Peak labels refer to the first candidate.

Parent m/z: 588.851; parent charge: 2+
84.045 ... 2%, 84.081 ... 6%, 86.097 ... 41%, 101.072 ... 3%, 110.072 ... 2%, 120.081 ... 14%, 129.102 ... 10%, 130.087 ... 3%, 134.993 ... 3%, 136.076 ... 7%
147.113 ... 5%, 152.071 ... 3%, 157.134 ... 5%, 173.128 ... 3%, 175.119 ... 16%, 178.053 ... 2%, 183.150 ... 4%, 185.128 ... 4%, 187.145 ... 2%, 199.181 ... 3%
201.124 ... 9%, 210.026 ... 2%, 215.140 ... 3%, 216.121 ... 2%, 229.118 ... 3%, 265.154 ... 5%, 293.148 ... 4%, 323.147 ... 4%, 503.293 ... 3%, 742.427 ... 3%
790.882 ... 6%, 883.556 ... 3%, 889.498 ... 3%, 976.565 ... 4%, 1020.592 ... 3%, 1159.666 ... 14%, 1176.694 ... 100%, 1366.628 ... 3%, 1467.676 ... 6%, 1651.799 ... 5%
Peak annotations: y1 +R at 175.119, y8 at 1020.592, b6 at 742.427, b7 +F at 889.498, p at 1176.694, E-H2O immonium at 84.045, L/I immonium at 86.097, F immonium at 120.081
Best match: RLVELMFIR - confident
Elemental formula: C54H93N15O12S
Explained intensity: 56%
Backbone bonds with an ion: 4 of 8
Species: Saccharomyces cerevisiae

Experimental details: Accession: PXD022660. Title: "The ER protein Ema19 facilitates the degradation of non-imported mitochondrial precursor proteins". Organisms in this study: Chlamydomonas reinhardtii and Saccharomyces cerevisiae. Experimental condition: material: cell lysate; medium: full medium with 2% glucose; extract: GFP-Trap co-immunoprecipitation, on-bead tryptic digest. Peptides were generated by digestion with trypsin. The measurements were made on Q Exactive HF. Peaks come from MaxQuant's processed lists, in which most multiply charged fragments are given as 1+.